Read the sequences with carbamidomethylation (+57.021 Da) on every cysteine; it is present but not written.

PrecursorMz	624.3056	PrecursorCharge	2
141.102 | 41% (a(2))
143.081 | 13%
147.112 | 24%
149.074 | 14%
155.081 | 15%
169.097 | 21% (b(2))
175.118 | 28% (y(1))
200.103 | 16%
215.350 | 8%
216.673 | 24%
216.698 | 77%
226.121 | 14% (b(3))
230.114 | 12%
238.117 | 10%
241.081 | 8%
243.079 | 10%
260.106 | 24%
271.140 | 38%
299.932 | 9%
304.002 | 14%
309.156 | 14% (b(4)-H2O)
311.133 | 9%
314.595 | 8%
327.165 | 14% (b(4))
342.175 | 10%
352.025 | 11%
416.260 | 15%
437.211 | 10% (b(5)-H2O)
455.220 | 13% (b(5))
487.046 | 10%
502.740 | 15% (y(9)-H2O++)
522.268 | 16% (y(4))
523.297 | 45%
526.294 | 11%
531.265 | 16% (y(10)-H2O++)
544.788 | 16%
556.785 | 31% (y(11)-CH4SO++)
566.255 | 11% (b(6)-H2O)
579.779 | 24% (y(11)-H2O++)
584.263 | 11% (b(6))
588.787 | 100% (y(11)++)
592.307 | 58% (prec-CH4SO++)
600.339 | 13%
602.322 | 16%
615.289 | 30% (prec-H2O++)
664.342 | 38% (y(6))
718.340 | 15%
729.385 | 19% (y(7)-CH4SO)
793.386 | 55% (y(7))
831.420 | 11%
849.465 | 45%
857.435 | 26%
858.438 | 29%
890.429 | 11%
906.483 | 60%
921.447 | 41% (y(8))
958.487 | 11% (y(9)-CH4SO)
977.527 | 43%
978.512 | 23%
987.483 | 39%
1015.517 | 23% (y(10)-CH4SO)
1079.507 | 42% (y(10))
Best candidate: APGTQEAATM(ox)VR
Estimated confidence: 0.99
Chemical formula: C50H86N16O19S
Precursor mass error: -0.8 ppm
Share of listed intensity explained: 47%
Bond coverage: 8 of 11
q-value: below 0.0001
Source protein: Myosin IXB (MYO9B, E1BNV7)
Residues: 2087-2098
Stretches of unproven order: T9-V11
Another precursor seems to contribute: MQEQQADLQR/2 at m/z 623.80, with 260.11 [b(2)], 416.26 [y(3)], 602.32 [y(5)], 858.44 [y(7)], 987.48 [y(8)]

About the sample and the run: Sample origin: Bos taurus. Cleaved with trypsin. Acquisition: HCD on Q Exactive.